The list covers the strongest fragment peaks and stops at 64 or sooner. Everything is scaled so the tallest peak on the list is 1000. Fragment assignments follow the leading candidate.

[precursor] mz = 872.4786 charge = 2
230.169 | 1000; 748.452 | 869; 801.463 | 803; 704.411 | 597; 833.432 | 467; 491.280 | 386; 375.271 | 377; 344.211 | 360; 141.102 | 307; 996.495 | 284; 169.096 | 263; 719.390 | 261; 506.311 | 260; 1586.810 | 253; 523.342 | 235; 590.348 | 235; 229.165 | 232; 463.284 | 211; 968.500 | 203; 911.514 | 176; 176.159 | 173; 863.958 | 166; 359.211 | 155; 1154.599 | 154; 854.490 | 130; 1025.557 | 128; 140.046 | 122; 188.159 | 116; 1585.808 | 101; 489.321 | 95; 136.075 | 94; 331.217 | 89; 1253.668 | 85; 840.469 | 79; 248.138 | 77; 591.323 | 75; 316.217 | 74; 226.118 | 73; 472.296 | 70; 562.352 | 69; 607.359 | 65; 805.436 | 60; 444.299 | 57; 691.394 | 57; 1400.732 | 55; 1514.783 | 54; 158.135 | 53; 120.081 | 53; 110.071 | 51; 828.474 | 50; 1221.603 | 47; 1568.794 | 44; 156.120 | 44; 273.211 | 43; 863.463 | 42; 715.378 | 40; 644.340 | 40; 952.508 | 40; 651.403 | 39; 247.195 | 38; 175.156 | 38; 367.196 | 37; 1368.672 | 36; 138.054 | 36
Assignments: 120.081 [imm F], 136.075 [imm Y], 226.118 [PQ internal], 230.169 [intact tag], 316.217 [a_1], 344.211 [b_1], 463.284 [a_2], 491.280 [b_2], 506.311 [y_2-NH3], 523.342 [y_2], 562.352 [a_3], 590.348 [b_3], 651.403 [y_3], 691.394 [a_4], 719.390 [b_4], 748.452 [y_4], 805.436 [a_5], 833.432 [b_5], 863.463 [precursor-H2O++], 863.958 [precursor-NH3++], 911.514 [y_5], 968.500 [a_6], 996.495 [b_6], 1025.557 [y_6], 1154.599 [y_7], 1221.603 [b_8], 1253.668 [y_8], 1368.672 [b_9], 1400.732 [y_9]
Possible identities:
1) (tmt)-NFVENYPQFK(tmt), 99%
Molecular formula: C77[13C]8H124N16[15N]2O21
Theoretical neutral mass: 1742.9398 Da
Matched intensity: 56%
Backbone bonds with an ion: 9 of 9
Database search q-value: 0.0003
Protein match: Vacuolar protein sorting-associated protein 45 (NEMVEDRAFT_v1g229729, A7S9U5)
Location: 312-321

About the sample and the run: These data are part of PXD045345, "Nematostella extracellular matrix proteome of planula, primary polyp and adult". The sample material stems from Nematostella vectensis. Conditions of this sample: material: decellularized mesoglea (extracellular matrix). Cleavage enzyme: trypsin. Note that the instrument was Q Exactive.